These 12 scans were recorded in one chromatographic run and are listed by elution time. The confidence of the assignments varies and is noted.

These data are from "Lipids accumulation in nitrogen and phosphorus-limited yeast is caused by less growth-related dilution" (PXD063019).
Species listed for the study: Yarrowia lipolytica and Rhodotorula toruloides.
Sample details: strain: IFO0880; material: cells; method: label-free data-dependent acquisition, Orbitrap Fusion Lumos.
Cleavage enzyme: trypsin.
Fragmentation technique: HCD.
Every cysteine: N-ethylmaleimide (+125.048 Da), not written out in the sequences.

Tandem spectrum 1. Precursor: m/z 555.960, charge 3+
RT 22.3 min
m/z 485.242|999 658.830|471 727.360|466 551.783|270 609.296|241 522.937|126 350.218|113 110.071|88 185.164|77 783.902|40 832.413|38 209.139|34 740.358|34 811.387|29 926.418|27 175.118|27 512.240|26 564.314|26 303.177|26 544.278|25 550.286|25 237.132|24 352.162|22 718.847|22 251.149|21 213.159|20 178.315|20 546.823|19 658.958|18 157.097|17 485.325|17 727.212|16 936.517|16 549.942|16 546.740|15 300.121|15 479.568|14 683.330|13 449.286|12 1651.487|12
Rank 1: VLHVDNRPTTTEAGR [very strong, 99%]
Neutral mass: 1664.858 Da
Matched peaks:
485.242: y13+++
658.830: y12++
727.360: y13++
551.783: y10++
609.296: y11++
522.937: y14+++
350.218: b3
110.071: Imm-H
185.164: a2
783.902: y14++
832.413: y8
209.139: internal HV-CO
175.118: y1
564.314: b5
303.177: y3
550.286: parent-NH3+++
237.132: internal HV
352.162: internal HVD
718.847: y13-NH3++
251.149: internal LH
213.159: b2
449.286: b4

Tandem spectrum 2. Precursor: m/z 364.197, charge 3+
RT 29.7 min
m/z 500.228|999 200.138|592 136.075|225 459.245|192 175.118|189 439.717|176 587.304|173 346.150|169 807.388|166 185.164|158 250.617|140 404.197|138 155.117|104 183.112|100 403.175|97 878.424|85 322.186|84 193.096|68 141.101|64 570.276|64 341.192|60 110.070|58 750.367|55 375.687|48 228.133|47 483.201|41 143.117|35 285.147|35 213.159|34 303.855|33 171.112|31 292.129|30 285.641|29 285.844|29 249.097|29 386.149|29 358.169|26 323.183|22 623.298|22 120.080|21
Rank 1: IVAGYQHFR [very strong, 99%]
Neutral mass: 1089.569 Da
Matched peaks:
136.075: Imm-Y
459.245: y3
175.118: y1
439.717: y7++
587.304: y4
807.388: y6
185.164: a2
404.197: y6++
878.424: y7
322.186: y2
570.276: y4-NH3
110.070: Imm-H
750.367: y5
375.687: y5++
228.133: internal VAG
143.117: internal VA-CO
213.159: b2
171.112: internal VA
292.129: internal YQ
285.641: y4-NH3++
120.080: Imm-F

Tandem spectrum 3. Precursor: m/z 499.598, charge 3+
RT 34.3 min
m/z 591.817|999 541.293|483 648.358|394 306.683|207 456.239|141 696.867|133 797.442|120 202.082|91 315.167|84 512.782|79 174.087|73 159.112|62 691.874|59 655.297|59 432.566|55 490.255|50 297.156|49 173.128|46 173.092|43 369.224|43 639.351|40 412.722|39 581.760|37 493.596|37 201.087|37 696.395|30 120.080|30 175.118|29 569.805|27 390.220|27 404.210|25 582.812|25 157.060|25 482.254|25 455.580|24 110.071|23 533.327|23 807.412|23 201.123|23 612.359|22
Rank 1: NSLTGISPDSRPPR [very strong, 99%]
Neutral mass: 1495.772 Da
Matched peaks:
591.817: y11++
541.293: y10++
648.358: y12++
306.683: y5++
456.239: y8++
202.082: b2
315.167: b3
512.782: y9++
174.087: a2
691.874: y13++
297.156: b3-H2O
173.128: internal SL-CO
369.224: y3
639.351: y12-H2O++
412.722: y7++
493.596: parent-H2O+++
175.118: y1
404.210: y7-NH3++
582.812: y11-H2O++
807.412: y7-NH3
201.123: internal SL
612.359: y5

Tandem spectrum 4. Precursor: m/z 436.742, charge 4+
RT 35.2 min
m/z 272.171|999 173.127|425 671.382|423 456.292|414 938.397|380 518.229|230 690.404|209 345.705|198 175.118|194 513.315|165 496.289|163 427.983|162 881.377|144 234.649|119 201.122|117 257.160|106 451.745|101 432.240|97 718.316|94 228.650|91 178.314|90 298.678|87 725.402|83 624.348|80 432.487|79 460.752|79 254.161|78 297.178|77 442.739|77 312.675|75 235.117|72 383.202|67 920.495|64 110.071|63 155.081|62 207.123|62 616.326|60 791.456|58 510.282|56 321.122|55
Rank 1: PREIQTVETPHPAIR [very strong, 99%]
Neutral mass: 1742.939 Da
Matched peaks:
456.292: y4
690.404: y6
345.705: y6++
175.118: y1
496.289: b4
451.745: y8-H2O++
432.240: parent-H2O++++
228.650: y4++
725.402: b6
624.348: b5
432.487: parent-NH3++++
460.752: y8++
254.161: b2
297.178: y5++
312.675: b5++
383.202: b3
920.495: y8
110.071: Imm-H
616.326: y11-NH3++
791.456: y7
510.282: y9++

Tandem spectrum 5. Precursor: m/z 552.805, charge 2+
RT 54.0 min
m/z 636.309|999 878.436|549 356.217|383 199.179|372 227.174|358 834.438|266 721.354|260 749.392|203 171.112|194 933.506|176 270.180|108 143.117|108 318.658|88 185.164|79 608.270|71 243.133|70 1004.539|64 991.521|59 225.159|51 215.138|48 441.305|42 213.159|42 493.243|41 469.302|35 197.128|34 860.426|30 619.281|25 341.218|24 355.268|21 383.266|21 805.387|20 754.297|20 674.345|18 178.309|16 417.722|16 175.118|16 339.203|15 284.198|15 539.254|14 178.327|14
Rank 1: LLEIPSNYR [very strong, 99%]
Neutral mass: 1103.595 Da
Matched peaks:
636.309: y5
878.436: y7
356.217: b3
199.179: a2
227.174: b2
749.392: y6
318.658: y5++
243.133: internal LE
991.521: y8
215.138: internal LE-CO
441.305: a4
469.302: b4
860.426: y7-H2O
619.281: y5-NH3
175.118: y1
539.254: y4

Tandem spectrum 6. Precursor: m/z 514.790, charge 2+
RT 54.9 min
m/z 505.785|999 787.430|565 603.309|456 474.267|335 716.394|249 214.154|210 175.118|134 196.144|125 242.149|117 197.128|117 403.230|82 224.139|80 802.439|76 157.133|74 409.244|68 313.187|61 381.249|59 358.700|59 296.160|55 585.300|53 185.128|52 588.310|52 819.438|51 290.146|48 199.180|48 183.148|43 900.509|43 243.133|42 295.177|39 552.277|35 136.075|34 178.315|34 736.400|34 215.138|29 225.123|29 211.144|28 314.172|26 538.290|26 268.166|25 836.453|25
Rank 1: QLALEALDR [very strong, 99%]
Neutral mass: 1027.565 Da
Matched peaks:
505.785: parent-H2O++
787.430: y7
603.309: y5
474.267: y4
716.394: y6
214.154: a2
175.118: y1
242.149: b2
403.230: y3
224.139: b2-H2O
157.133: internal LA-CO
409.244: b4-NH3
313.187: b3
358.700: y6++
296.160: b3-NH3
585.300: y5-H2O
185.128: internal LA
290.146: y2
900.509: y8
243.133: internal LE
295.177: b3-H2O
215.138: internal LE-CO
225.123: b2-NH3
314.172: internal ALE
538.290: b5-NH3
836.453: b8-H2O

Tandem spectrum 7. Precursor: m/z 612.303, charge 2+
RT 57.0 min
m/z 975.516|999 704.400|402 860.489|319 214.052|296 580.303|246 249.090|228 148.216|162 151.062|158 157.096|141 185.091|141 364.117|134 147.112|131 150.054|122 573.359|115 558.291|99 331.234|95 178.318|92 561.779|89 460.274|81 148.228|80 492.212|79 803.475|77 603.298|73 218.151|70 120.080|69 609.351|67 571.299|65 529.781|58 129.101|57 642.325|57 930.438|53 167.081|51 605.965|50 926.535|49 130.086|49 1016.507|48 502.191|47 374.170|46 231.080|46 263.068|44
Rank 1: TM(ox)DGVMLELAK [weak, 50%]; TM(ox)DGVMIELAK [weak, 50%]
Mass alone cannot separate the I and L versions.
Neutral mass: 1222.591 Da
Matched peaks for the leading candidate:
975.516: y9
704.400: y6
860.489: y8
580.303: parent-CH4SO++
249.090: b2
157.096: internal GV
185.091: b2-CH4SO
364.117: b3
147.112: y1
573.359: y5
331.234: y3
561.779: y10++
460.274: y4
803.475: y7
603.298: parent-H2O++
218.151: y2
529.781: y10-CH4SO++
129.101: y1-H2O
130.086: y1-NH3
502.191: b5-H2O
231.080: b2-H2O
263.068: internal M(ox)D

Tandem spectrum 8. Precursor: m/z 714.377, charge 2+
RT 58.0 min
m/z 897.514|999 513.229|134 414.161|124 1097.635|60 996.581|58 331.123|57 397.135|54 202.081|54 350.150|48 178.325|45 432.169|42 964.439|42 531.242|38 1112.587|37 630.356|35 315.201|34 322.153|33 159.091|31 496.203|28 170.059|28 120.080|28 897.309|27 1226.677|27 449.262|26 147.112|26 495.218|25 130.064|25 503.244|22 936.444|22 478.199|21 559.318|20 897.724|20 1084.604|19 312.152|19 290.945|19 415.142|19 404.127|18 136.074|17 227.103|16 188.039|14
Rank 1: SNETVPAVAALAER [strong, 90%]
Neutral mass: 1426.739 Da
Matched peaks:
897.514: y9
513.229: b5-H2O
414.161: b4-H2O
1097.635: y11
996.581: y10
331.123: b3
202.081: b2
432.169: b4
531.242: b5
630.356: y6
1226.677: y12
449.262: y9++
503.244: a5
559.318: y5
415.142: b4-NH3

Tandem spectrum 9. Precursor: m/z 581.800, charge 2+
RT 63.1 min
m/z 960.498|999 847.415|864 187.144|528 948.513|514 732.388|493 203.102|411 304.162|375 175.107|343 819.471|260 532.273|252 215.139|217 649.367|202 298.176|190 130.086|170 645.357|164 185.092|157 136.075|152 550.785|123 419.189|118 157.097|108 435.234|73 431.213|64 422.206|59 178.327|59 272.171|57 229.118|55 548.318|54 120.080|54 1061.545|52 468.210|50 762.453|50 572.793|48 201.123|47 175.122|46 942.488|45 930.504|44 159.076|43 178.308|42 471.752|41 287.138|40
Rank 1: TTLDSLLDER [very strong, 99%]
Neutral mass: 1161.585 Da
Matched peaks:
960.498: y8
847.415: y7
187.144: internal TL-CO
732.388: y6
203.102: b2
304.162: y2
175.107: a2
532.273: y4
215.139: internal TL
298.176: b3-H2O
645.357: y5
185.092: b2-H2O
419.189: y3
431.213: b4
229.118: internal LD
1061.545: y9
572.793: parent-H2O++
201.123: internal SL
942.488: y8-H2O
471.752: y8-H2O++
287.138: y2-NH3

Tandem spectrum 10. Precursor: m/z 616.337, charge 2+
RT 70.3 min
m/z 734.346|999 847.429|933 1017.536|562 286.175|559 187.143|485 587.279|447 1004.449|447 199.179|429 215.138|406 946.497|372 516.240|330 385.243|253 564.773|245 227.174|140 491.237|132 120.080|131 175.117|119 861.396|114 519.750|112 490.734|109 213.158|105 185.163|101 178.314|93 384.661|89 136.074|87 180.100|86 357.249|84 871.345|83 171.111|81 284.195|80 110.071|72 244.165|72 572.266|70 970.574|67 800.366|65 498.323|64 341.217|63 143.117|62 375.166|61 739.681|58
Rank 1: TLAVLFAPEDR [very strong, 99%]
Neutral mass: 1230.659 Da
Matched peaks:
734.346: y6
847.429: y7
1017.536: y9
286.175: b3
187.143: a2
587.279: y5
215.138: b2
946.497: y8
516.240: y4
385.243: b4
120.080: Imm-F
175.117: y1
213.158: internal VL
185.163: internal VL-CO
357.249: a4
171.111: internal AV
284.195: internal LAV
498.323: b5
143.117: internal AV-CO

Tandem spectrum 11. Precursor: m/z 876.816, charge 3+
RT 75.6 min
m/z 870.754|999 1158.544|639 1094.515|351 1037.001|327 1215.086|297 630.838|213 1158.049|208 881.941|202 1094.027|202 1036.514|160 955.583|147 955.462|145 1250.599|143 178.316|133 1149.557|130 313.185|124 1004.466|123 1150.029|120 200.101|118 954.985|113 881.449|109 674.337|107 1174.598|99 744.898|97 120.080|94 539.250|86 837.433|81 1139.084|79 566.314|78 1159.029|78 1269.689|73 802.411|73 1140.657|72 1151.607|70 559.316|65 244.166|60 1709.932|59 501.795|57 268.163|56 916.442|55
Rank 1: VRHPTQVLAEEVEGQPTLAELLAK [strong, 90%]
Source protein: BY PROTMAP: gi|472583735|gb|EMS21359.1| ARID/BRIGHT DNA-binding domain containing protein [Rhodosporidium toruloides NP11] gi|647403768|emb|CDR49834.1| RHTO0S39e00232g1_1 [Rhodosporidium toruloides] (FGENESH: predicted gene_4.135, A0A0K3CC71); Neutral mass: 2627.426 Da
Matched peaks:
630.838: b11++
955.583: y9
744.898: b13++
120.080: b2-NH3++
837.433: b15++
566.314: b10++
1269.689: y12
1140.657: y11
501.795: b9++

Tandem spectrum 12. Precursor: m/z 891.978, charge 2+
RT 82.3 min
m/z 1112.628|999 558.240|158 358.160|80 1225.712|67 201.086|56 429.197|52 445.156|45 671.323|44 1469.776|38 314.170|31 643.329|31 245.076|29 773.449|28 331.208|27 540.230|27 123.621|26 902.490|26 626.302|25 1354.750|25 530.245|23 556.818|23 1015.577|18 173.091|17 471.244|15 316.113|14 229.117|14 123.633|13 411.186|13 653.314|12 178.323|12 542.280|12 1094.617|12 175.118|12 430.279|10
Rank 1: AEIDEIPIETELVGVR [very strong, 99%]
Neutral mass: 1781.941 Da
Matched peaks:
1112.628: y10
558.240: b5
358.160: internal EID
1225.712: y11
201.086: b2
429.197: b4
671.323: b6
1469.776: y13
314.170: b3
643.329: a6
245.076: internal DE
773.449: y7
331.208: y3
540.230: b5-H2O
902.490: y8
1354.750: y12
530.245: a5
556.818: y10++
1015.577: y9
173.091: a2
471.244: internal IDEI
229.117: internal ID
411.186: b4-H2O
653.314: b6-H2O
1094.617: y10-H2O
175.118: y1
430.279: y4